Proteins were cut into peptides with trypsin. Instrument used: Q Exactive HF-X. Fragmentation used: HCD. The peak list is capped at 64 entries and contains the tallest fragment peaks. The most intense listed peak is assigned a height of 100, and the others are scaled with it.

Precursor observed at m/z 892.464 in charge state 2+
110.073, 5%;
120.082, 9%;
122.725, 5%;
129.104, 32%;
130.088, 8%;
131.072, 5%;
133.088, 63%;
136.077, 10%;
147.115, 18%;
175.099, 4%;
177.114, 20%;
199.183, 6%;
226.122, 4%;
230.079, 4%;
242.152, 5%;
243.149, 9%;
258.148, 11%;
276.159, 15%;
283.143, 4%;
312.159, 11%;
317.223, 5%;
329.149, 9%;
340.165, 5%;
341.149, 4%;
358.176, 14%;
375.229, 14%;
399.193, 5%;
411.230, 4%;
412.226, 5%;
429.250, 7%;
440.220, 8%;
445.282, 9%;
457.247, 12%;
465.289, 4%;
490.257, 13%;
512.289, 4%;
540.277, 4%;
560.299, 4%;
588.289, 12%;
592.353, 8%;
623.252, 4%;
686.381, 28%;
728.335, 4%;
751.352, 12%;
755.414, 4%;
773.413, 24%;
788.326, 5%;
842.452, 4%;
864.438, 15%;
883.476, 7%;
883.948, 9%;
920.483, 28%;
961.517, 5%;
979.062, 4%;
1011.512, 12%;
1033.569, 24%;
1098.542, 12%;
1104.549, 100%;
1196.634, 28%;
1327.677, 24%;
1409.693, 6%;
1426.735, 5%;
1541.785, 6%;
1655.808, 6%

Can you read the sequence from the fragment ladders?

Precursor record: m/z 892.464 | charge 2+ | neutral mass 1782.913 Da.

The y series is read from the C-terminus and starts from water plus a proton (19.018):
y1 147.115: +128.097 = K
y2 276.159: +129.044 = E
y3 375.229: +99.070 = V
y4 490.257: +115.028 = D
y6 686.381: +196.124 = a gap that fits P + V (order open)
y7 773.413: +87.032 = S
y8 920.483: +147.070 = F
y9 1033.569: +113.086 = L/I
y10 1196.634: +163.065 = Y
y11 1327.677: +131.043 = M
y12 1426.735: +99.058 = V
y14 1655.808: +229.073 = a gap that fits D + N (order open)
Intact peptide (MH+) less the final y ion: 128.11 = K

We read the b series from the N-terminus, starting from a proton (1.007):
b2 243.149: +242.142 = a gap that fits E + L/I, or K + N (order open)
b3 358.176: +115.027 = D
b4 457.247: +99.071 = V
b5 588.289: +131.042 = M
b6 751.352: +163.063 = Y
b7 864.438: +113.086 = L/I
b8 1011.512: +147.074 = F
b9 1098.542: +87.030 = S
b 1409.693: +311.151 = a gap (residues unknown)
End of the b ladder to MH+ - H2O: 356.22 = a gap (residues unknown)

b 243.149 plus y 1655.808 differs from the neutral mass plus two protons by 114.03 = N

The steps fix KNDVMYLFS[196.124 Da]DVEK, where a mass stands for residues that they leave open. L stands for leucine or isoleucine, which have the same mass.

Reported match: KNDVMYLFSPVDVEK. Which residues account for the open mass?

196.124 Da is PV, whose residues add up to 196.121.
The whole peptide comes to 1782.886 Da, against 1782.913 measured.

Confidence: 99%
Peak annotations:
imm(F)	120.082
y1-H2O	129.104
y1-NH3	130.088
imm(Y)	136.077
y1	147.115
b2-NH3	226.122
int ND	230.079
b2	243.149
y2-H2O	258.148
y2	276.159
int PVD	312.159
int NDV	329.149
b3-H2O	340.165
b3-NH3	341.149
b3	358.176
y3	375.229
int SPVD	399.193
int PVDV	411.230
a4	429.250
b4-NH3	440.220
b4	457.247
y4	490.257
int PVDVE	540.277
b5	588.289
y6	686.381
b6	751.352
y7	773.413
b7	864.438
parent-NH3^2	883.948
y8	920.483
b8	1011.512
y9	1033.569
b9	1098.542
y10	1196.634
y11	1327.677
b12	1409.693
y12	1426.735
y13	1541.785
y14	1655.808